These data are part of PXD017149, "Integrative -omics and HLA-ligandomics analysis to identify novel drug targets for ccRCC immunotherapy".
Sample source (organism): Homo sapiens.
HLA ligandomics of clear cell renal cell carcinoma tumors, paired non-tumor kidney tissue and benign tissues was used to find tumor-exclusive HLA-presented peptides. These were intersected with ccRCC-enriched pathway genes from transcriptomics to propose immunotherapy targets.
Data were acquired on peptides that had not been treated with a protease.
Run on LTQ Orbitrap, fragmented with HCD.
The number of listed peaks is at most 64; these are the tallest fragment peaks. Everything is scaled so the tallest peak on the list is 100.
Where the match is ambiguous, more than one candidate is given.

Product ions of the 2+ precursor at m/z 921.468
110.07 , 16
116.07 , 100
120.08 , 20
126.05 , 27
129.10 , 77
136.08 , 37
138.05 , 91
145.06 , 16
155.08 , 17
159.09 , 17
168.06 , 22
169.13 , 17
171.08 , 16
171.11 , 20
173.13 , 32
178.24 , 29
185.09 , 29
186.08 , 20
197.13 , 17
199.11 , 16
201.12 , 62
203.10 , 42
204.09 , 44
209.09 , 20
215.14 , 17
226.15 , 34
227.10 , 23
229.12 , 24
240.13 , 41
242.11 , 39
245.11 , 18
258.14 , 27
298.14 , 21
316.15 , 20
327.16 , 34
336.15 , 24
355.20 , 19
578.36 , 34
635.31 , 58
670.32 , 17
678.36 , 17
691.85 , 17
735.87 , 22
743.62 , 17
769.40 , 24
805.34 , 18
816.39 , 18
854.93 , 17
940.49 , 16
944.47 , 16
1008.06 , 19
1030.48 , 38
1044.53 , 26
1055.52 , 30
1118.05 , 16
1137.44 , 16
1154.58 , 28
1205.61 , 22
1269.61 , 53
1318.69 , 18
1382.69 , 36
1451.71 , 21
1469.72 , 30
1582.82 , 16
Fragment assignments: {"116.07": "y1", "635.31": "b11++", "1269.61": "b11", "203.10": "y2", "240.13": "b2", "242.11": "y3-H2O", "1382.69": "b12", "578.36": "b5", "1055.52": "b9", "1469.72": "b13", "185.09": "y2-H2O", "1154.58": "b10", "258.14": "internal SLG", "769.40": "y8-H2O", "1205.61": "b11-CH4SO", "298.14": "internal DLS-H2O", "1451.71": "b13-H2O", "316.15": "internal DLS", "355.20": "y4-H2O", "1318.69": "b12-CH4SO", "854.93": "b16-H2O++", "691.85": "b12++", "940.49": "b8", "1582.82": "b14"}
Proposed peptide: (pyro)-QKPKISM(ox)QDVDLSLGSP, almost certain
Elemental formula: C79H132N20O28S
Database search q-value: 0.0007
Source protein: Neuroblast differentiation-associated protein AHNAK (AHNAK, Q09666)
Measured neutral mass: 1840.921 Da
Residues whose order the peaks leave open: Q1-K2, P3-I5, S6-Q8